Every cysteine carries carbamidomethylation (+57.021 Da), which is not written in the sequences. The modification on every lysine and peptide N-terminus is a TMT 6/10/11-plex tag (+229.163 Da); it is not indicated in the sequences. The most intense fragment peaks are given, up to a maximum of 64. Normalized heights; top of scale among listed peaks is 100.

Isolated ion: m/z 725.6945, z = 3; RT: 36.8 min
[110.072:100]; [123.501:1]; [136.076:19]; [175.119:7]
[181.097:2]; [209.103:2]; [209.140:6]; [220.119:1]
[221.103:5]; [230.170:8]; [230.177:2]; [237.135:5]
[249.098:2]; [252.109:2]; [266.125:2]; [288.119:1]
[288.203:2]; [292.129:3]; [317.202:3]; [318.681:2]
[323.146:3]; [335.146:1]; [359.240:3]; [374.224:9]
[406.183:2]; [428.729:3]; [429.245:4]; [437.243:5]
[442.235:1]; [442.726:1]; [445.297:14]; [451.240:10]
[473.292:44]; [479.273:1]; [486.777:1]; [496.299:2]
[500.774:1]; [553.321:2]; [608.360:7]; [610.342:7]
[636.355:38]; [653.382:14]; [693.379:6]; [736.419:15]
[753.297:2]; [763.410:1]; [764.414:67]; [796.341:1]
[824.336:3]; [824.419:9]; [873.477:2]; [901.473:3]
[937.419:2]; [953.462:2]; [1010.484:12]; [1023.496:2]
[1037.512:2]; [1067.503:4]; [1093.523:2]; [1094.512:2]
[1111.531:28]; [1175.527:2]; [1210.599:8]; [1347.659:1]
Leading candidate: SGVYQHVTGEM[Oxidation]MGGHAIR
How sure: weak
Other candidates: SGVYQHVTGEMM[Oxidation]GGHAIR (weak)
From protein: Cathepsin B (CTSB, P07858); Location: 264-281
Labelled peaks (first sequence): y1 (175.119); y2 (288.203); y3 (359.240); y4 (496.299); y5 (553.321); y6 (610.342); y11 (1175.527); b1 (317.202); b2 (374.224); b3 (473.292); b4 (636.355); b5 (764.414); b6 (901.473); b6^2+ (451.240); b7^2+ (500.774); y4-NH3 (479.273); y8-CH4SO (824.419); y9-CH4SO (953.462); y10-CH4SO (1010.484); y11-CH4SO (1111.531); y12-CH4SO (1210.599); y13-CH4SO (1347.659); b6-H2O^2+ (442.235); b6-NH3^2+ (442.726); a3 (445.297); a4 (608.360); a5 (736.419); a6 (873.477); HA internal (209.103); HV-CO internal (209.140); HV internal (237.135); GGH internal (252.109); QH internal (266.125); TGE internal (288.119); YQ internal (292.129); GGHA internal (323.146); H immonium (110.072); Y immonium (136.076); whole tag (230.170)

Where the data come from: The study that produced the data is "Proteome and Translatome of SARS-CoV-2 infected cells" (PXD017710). In terms of species, the sample is from Homo sapiens. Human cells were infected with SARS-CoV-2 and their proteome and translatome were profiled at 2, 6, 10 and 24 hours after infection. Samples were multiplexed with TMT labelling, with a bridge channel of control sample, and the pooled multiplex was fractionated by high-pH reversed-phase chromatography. Sample details: run type: fraction series; material: cells; fraction: 7. The digest was prepared with trypsin. The mass spectrometer used was Q Exactive HF, with HCD as the fragmentation method.